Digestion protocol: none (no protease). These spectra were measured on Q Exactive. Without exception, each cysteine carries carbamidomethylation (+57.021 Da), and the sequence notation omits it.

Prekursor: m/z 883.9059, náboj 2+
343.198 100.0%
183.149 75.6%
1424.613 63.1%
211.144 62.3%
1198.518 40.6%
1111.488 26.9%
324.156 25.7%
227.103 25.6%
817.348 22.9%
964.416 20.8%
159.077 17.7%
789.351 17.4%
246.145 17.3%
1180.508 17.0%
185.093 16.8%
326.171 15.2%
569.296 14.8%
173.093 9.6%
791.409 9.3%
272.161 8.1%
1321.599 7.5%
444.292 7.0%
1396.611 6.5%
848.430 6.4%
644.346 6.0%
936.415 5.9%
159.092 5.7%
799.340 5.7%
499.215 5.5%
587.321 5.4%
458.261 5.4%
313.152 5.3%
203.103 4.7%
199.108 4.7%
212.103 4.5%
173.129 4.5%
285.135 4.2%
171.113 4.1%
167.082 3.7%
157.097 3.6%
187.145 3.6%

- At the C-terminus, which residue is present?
  Residue: asparagine (N).

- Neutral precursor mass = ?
  1765.797 Da, from (m/z − 1.00728) × 2.

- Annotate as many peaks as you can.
  246.145: y2 +LN, 343.198: y3 +P, 569.296: y5 +PE, 203.103: b2 +TT, 817.348: b7, 964.416: b8 +F, 1111.488: b9 +F, 1198.518: b10 +S, 1424.613: b12 +PE, 326.171: y3-NH3, 185.093: b2-H2O, 313.152: b3-H2O, 499.215: b5-H2O, 799.340: b7-H2O, 1180.508: b10-H2O, 789.351: a7, 1396.611: a12, 183.149: internal PL-CO, 199.108: internal PE-CO, 211.144: internal PL, 227.103: internal PE, 285.135: internal HF, 324.156: internal PEP

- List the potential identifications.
  TTQDAYHFFSPEPLN
P(correct): 99%